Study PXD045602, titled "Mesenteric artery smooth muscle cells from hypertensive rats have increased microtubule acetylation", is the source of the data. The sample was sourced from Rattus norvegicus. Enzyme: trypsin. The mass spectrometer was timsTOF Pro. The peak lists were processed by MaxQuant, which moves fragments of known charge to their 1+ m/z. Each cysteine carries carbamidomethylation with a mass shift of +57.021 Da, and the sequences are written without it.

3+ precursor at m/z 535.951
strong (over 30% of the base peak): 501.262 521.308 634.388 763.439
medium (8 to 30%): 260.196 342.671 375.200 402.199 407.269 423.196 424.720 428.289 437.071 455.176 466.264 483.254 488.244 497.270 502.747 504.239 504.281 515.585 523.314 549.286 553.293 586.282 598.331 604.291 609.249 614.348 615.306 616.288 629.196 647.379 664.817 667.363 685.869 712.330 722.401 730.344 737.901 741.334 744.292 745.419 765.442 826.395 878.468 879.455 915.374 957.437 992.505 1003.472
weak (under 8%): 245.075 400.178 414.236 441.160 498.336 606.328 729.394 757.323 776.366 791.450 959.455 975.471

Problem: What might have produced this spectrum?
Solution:
1. AKVDSLNDEINFLK (prob. 99%)

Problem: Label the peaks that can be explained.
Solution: 245.075 = internal-DE, 260.196 = y2, 375.200 = internal-INF, 407.269 = y3, 414.236 = b4, 483.254 = b5-H2O, 488.244 = y8-NH3++, 501.262 = b5, 504.281 = y4-NH3, 521.308 = y4, 553.293 = y9++, 614.348 = b6, 634.388 = y5, 664.817 = b12-H2O++, 745.419 = y6-H2O, 763.439 = y6, 826.395 = b8-NH3, 878.468 = y7, 975.471 = y8-NH3, 992.505 = y8

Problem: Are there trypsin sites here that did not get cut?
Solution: Count: 1. Location: after K2.

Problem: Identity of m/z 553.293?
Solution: m/z 553.293 is assigned as y9++, that is, the last 9 residues (LNDEINFLK), charge 2+.

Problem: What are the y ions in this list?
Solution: y2, y3, y4, y5, y6, y7, y8 and y9.

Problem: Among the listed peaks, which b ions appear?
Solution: b4, b5 and b6.